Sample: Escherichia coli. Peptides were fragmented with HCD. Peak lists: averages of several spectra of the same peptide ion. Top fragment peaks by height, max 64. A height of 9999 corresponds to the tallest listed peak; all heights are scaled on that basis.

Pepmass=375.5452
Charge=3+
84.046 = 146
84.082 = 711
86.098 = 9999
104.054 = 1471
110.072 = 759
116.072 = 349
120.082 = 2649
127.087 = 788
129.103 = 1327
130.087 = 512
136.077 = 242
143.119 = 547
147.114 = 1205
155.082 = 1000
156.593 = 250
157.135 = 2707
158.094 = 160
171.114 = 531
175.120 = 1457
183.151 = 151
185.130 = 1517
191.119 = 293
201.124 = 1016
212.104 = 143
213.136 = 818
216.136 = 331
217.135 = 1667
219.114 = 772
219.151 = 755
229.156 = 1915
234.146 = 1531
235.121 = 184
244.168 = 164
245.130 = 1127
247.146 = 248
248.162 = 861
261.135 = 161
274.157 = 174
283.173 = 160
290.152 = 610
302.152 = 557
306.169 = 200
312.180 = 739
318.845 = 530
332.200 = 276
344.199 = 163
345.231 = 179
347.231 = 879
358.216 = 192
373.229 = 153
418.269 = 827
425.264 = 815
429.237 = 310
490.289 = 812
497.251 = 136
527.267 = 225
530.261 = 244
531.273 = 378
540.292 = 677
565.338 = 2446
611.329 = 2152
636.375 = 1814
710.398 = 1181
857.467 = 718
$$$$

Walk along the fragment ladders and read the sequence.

Since the precursor at m/z 375.5452 has charge 3+, its neutral mass is 1123.614 Da.

y series, reading in from the C-terminus, initial value water plus a proton (19.018):
y1 175.120: +156.102 = R
y2 312.180: +137.060 = H
y3 425.264: +113.084 = L/I
y4 540.292: +115.028 = D
y5 611.329: +71.037 = A
y6 710.398: +99.069 = V
y7 857.467: +147.069 = F
Mass difference, last y ion to MH+: 267.15 = a gap, not read here

What the steps support is [gap 267.15]FVADLHR; they leave the rest open. L = Leu or Ile.

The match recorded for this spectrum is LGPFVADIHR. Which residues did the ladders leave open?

- LGP: calculated 267.158, observed 267.15
Peptide mass: 1123.614 Da (calculated).

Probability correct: 99%
Peaks accounted for: 86.098 is immonium L/I | 110.072 is immonium H | 120.082 is immonium F | 127.087 is internal GP-CO | 143.119 is a2+ | 155.082 is internal GP | 156.593 is y2++ | 158.094 is y1-NH3+ | 171.114 is b2+ | 175.120 is y1+ | 213.136 is y3++ | 217.135 is internal PF-CO | 219.151 is internal FV-CO | 245.130 is internal PF | 247.146 is internal FV | 302.152 is internal GPF | 306.169 is y5++ | 312.180 is y2+ | 318.845 is y8+++ | 344.199 is internal PFV | 425.264 is y3+ | 429.237 is y7++ | 530.261 is internal PFVAD | 540.292 is y4+ | 611.329 is y5+ | 710.398 is y6+ | 857.467 is y7+